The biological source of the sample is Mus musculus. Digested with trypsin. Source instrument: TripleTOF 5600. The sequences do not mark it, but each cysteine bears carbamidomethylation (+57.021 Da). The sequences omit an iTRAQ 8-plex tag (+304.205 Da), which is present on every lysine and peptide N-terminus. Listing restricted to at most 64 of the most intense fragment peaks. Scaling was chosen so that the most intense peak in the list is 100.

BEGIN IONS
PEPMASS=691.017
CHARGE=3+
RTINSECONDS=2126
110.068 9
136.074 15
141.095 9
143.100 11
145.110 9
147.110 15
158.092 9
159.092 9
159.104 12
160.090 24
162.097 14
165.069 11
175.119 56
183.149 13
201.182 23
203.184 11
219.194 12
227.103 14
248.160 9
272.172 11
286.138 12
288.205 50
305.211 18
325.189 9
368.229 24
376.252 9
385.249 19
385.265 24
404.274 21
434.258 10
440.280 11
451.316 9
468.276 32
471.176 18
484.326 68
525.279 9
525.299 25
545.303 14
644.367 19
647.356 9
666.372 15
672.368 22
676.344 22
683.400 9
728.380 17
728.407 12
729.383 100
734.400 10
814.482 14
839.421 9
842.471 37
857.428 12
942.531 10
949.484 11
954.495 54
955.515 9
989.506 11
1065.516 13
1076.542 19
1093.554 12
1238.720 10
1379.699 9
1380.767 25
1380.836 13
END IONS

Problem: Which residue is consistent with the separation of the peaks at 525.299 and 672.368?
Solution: A residue mass of 147.068, that of phenylalanine (F), matches the observed gap of 147.069.

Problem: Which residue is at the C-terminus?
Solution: Arginine [R].

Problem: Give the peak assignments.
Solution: 175.119 is y1, 288.205 is y2, 385.249 is y3, 484.326 is y4, 728.380 is y6, 857.428 is y7, 954.495 is y8, 468.276 is b1, 525.299 is b2, 672.368 is b3, 729.383 is b4, 842.471 is b5, 989.506 is b6, 158.092 is y1-NH3, 368.229 is y3-NH3, 839.421 is y7-H2O, 1065.516 is y9-NH3, 440.280 is a1, 644.367 is a3, 227.103 is int. PE, 136.074 is immonium Y, 305.211 is tag ion

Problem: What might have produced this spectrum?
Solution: {"YGFGLM[Oxidation]QPEEDVPIR": "99%"}

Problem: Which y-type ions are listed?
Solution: y1, y2, y3, y4, y6, y7 and y8.

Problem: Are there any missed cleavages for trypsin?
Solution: It has none.

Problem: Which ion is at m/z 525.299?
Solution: m/z 525.299 corresponds to b2, i.e. the first 2 residues (YG), charge 1+.

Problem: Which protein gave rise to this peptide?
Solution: Prostacyclin synthase (Ptgis, O35074), residues 482 to 496.